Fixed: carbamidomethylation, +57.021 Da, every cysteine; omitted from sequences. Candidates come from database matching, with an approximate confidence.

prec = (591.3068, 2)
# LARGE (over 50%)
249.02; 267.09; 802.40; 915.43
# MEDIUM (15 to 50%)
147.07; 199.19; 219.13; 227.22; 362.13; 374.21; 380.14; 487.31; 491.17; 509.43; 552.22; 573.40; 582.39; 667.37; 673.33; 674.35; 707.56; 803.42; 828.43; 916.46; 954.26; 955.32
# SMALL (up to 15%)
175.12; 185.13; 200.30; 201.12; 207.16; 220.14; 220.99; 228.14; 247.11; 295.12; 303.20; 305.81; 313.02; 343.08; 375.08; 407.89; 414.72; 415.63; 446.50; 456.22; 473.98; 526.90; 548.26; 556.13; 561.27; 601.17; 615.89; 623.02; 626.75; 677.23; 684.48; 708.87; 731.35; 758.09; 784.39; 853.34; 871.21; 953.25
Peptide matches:
- EHLEWIAQR: 0.99
Modified residues: none | Monoisotopic mass: 1180.5989 Da | Mass error: +0.1 ppm | Cleavages seen: 8 of 8 | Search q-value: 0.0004 | Source protein: Tetratricopeptide repeat domain protein (HMPREF0389_01318, D6GT80) | Location: 61-69 | Taxon: Filifactor alocis | Order not fixed by the main ion series: none
Peaks accounted for: y1 (175.12), b2-H2O (249.02), b2 (267.09), y2 (303.20), b3-H2O (362.13), y3 (374.21), b3 (380.14), y4 (487.31), b4-H2O (491.17), y8++ (526.90), precursor-H2O++ (582.39), y5 (673.33), b5-H2O (677.23), y6-H2O (784.39), y6 (802.40), y6 isotope (803.42), y7 (915.43), y7 isotope (916.46)

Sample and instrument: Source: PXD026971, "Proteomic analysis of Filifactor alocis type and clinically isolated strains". In terms of species, the sample is from Filifactor alocis. Sample details: material: cells; medium: fastidious anaerobe agar; time: 3 days; extract: tryptic digest (PreOmics iST). enzyme=trypsin. These are HCD spectra acquired on Orbitrap Fusion. Fragment masses are of low resolution, good to about 0.5 m/z.